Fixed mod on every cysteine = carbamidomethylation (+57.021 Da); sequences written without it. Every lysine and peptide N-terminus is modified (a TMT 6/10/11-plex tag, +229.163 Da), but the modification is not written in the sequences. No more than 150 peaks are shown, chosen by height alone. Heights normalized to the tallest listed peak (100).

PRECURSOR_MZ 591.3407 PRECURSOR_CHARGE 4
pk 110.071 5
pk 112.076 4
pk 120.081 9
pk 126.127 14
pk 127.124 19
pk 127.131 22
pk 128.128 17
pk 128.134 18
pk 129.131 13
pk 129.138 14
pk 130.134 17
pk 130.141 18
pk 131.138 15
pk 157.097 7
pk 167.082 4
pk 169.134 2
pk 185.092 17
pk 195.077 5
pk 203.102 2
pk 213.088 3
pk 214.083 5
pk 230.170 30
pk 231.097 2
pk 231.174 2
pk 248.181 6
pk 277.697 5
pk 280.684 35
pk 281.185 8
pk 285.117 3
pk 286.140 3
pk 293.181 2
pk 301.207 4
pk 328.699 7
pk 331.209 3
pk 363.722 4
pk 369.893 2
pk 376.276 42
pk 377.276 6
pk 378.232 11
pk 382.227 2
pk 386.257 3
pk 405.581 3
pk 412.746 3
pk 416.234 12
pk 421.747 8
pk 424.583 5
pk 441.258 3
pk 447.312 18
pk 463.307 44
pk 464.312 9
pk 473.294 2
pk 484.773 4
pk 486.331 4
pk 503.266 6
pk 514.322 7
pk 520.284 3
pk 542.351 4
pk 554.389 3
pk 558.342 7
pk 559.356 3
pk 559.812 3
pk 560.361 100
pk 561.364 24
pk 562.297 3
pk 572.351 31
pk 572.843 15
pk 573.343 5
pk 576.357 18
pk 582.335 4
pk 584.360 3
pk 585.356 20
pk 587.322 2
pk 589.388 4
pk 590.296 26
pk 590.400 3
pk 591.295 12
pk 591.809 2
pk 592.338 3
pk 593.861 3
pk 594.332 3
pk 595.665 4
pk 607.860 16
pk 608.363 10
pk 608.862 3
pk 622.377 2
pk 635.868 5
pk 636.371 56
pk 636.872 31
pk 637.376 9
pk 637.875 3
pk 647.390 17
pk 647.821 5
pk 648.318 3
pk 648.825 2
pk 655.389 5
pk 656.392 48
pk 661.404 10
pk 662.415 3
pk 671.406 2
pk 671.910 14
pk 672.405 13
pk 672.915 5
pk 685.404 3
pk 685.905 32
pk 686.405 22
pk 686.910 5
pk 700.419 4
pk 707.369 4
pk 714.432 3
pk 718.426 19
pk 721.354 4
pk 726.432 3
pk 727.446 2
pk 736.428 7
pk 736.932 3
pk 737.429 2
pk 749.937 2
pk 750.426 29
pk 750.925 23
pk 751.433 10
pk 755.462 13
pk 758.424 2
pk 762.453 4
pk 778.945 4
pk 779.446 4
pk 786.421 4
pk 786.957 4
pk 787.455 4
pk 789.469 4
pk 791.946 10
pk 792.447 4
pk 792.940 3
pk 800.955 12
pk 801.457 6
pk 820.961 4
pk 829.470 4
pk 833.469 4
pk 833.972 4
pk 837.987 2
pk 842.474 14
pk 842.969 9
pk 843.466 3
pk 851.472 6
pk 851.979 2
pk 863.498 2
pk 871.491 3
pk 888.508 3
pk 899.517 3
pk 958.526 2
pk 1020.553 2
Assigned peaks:
  376.276 y1+
  463.307 y2+
  560.361 y3+
  280.684 y3++
  661.404 y4+
  331.209 y4++
  762.453 y5+
  863.498 y6+
  301.207 b1+
  416.234 b2+
  503.266 b3+
  786.421 b6+
  607.860 b8++
  636.371 b9++
  685.905 b10++
  750.426 b11++
  800.955 b12++
  851.472 b13++
  542.351 y3-H2O+
  791.946 b12-H2O++
  842.474 b13-H2O++
  758.424 a6+
  157.097 int(GV)
  167.082 int(SP-H2O)
  185.092 int(SP)
  203.102 int(TT)
  213.088 int(ET-H2O)
  231.097 int(ET)
  286.140 int(GVE)
  554.389 int(PVK)
  230.170 cleaved tag
  126.127 reporter ion
  127.124 reporter ion
  127.131 reporter ion
  128.128 reporter ion
  128.134 reporter ion
  129.131 reporter ion
  129.138 reporter ion
  130.134 reporter ion
  130.141 reporter ion
  131.138 reporter ion
  231.174 cleaved tag isotope
  281.185 y3++ isotope
  377.276 y1+ isotope
  464.312 y2+ isotope
  561.364 y3+ isotope
  608.363 b8++ isotope
  608.862 b8++ 2nd isotope
  636.872 b9++ isotope
  637.376 b9++ 2nd isotope
  637.875 b9++ 3rd isotope
  686.405 b10++ isotope
  686.910 b10++ 2nd isotope
  750.925 b11++ isotope
  751.433 b11++ 2nd isotope
  792.447 b12-H2O++ isotope
  801.457 b12++ isotope
  842.969 b13-H2O++ isotope
  843.466 b13-H2O++ 2nd isotope
  851.979 b13++ isotope
Candidate: ADSSPVKAGVETTTPSK - 99%
Modifications: only the fixed ones
Elemental formula: C94[13C]12H179N22[15N]3O34
Mass error: -1.0 ppm
Backbone bonds with an ion: 13 of 16
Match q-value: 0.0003
Neutral mass: 2361.334 Da
Order not fixed by the main ion series: S4-V6, K7-A8

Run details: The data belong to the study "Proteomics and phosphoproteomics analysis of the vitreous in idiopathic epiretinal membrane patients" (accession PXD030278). The origin of the sample is Homo sapiens. Sample conditions: material: vitreous humor. Peptides were produced with trypsin as the protease. Tandem mass spectra were obtained on Orbitrap Exploris 480 by means of HCD fragmentation.